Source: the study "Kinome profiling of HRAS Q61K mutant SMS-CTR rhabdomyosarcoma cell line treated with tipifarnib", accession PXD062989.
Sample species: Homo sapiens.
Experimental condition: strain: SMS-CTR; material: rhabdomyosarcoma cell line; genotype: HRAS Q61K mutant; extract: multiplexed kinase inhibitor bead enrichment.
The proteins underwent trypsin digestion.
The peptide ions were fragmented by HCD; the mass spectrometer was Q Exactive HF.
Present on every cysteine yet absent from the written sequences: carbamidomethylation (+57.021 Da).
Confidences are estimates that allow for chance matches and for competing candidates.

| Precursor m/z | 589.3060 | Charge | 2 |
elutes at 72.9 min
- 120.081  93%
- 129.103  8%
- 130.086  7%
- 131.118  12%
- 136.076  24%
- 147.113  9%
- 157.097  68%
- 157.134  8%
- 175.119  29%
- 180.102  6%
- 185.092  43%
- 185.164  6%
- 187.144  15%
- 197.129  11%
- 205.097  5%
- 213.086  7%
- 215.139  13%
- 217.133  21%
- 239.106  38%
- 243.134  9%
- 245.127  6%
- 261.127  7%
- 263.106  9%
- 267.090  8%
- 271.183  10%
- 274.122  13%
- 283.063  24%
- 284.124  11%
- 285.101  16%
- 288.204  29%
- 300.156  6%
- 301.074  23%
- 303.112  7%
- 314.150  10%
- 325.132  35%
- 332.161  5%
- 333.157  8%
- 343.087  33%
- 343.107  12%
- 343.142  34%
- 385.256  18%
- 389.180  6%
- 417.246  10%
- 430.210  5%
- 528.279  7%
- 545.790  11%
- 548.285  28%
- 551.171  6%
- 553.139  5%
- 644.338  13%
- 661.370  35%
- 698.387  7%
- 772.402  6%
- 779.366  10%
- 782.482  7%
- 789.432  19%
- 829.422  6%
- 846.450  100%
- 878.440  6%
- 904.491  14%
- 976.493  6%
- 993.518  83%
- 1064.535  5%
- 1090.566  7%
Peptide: SPFGQIMEIR
Confidence: 99%
Mods: none
Formula: C52H84N14O15S
Calculated mass: 1176.5961 Da
Share of listed intensity explained: 58%
Bond coverage: 9 of 9
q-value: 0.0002
Neutral mass: 1176.597 Da
Specificity: one end was not made by the enzyme
Residues whose order the peaks leave open: none
Fragment annotation: 120.081 (immonium F); 157.097 (a2); 175.119 (y1); 185.092 (b2); 205.097 (internal FG); 215.139 (internal EI-CO); 217.133 (internal PF-CO); 243.134 (internal EI); 245.127 (internal PF); 288.204 (y2); 314.150 (b3-H2O); 332.161 (b3); 333.157 (internal FGQ); 389.180 (b4); 417.246 (y3); 430.210 (internal PFGQ); 545.790 (y9++); 548.285 (y4); 644.338 (y5-NH3); 661.370 (y5); 772.402 (y6-NH3); 789.432 (y6); 829.422 (y7-NH3); 846.450 (y7); 976.493 (y8-NH3); 993.518 (y8); 1090.566 (y9)